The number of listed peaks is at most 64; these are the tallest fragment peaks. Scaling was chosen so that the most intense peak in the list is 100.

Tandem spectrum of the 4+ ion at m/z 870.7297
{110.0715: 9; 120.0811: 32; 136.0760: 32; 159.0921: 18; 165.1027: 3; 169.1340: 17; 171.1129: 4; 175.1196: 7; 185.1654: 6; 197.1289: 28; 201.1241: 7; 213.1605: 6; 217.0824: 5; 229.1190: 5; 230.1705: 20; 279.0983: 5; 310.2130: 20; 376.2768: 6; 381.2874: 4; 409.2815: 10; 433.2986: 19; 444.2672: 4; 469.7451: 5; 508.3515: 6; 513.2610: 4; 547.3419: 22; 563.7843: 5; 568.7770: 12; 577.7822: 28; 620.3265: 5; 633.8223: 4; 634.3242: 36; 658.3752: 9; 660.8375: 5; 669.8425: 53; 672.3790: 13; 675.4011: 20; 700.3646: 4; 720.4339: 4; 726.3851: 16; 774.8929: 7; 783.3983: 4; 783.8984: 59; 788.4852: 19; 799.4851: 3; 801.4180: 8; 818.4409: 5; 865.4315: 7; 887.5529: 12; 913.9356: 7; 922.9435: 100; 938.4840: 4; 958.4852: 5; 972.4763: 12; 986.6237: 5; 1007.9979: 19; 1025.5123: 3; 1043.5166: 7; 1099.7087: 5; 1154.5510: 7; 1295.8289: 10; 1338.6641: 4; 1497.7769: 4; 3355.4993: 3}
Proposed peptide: (+229.16)-VDIDEHSELALDYDVAAVPVLVVLQNGK(+229.16)
Probability: 0.99
PTMs: a TMT 6/10/11-plex tag on the N-terminus and a TMT 6/10/11-plex tag on K28; Molecular formula: C151[13C]8H257N35[15N]2O49; Monoisotopic mass: 3478.8965 Da; Explained intensity: 86%; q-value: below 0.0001; Species: Drosophila melanogaster; Measured neutral mass: 3478.890 Da; Order taken from the database: V1-D2, I3-D4, P19-V20
Assignments: 110.0715 imm. H, 136.0760 imm. Y, 169.1340 int(VP-CO), 171.1129 int(VA), 185.1654 int(VL-CO), 197.1289 int(VP), 201.1241 int(DI-CO), 213.1605 int(VL), 217.0824 int(SE), 229.1190 int(DI), 230.1705 cleaved tag, 279.0983 int(DY), 310.2130 int(PVL), 376.2768 y1, 409.2815 int(VPVL), 433.2986 y2, 444.2672 b2, 469.7451 b6 2+, 508.3515 int(PVLVV), 513.2610 b7 2+, 547.3419 y3, 568.7770 b8-H2O 2+, 577.7822 b8 2+, 634.3242 b9 2+, 658.3752 y4-NH3, 660.8375 b10-H2O 2+, 669.8425 b10 2+, 672.3790 b4, 675.4011 y4, 726.3851 b11 2+, 774.8929 b12-H2O 2+, 783.8984 b12 2+, 788.4852 y5, 801.4180 b5, 865.4315 b13 2+, 887.5529 y6, 913.9356 b14-H2O 2+, 922.9435 b14 2+, 938.4840 b6, 972.4763 b15 2+, 986.6237 y7, 1007.9979 b16 2+, 1025.5123 b7, 1043.5166 b17 2+, 1099.7087 y8, 1154.5510 b8, 1295.8289 y10

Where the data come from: The sample was obtained from Drosophila melanogaster. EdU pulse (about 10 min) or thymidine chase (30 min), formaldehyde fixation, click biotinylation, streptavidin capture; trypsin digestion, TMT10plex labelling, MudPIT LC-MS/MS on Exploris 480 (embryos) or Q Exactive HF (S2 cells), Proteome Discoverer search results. Sample conditions: extract: iPOND streptavidin pull-down of EdU-labelled nascent chromatin; multiplexed conditions: EdU pulse and thymidine chase replicates. The proteins were cleaved with trypsin. Fragmentation was carried out by HCD.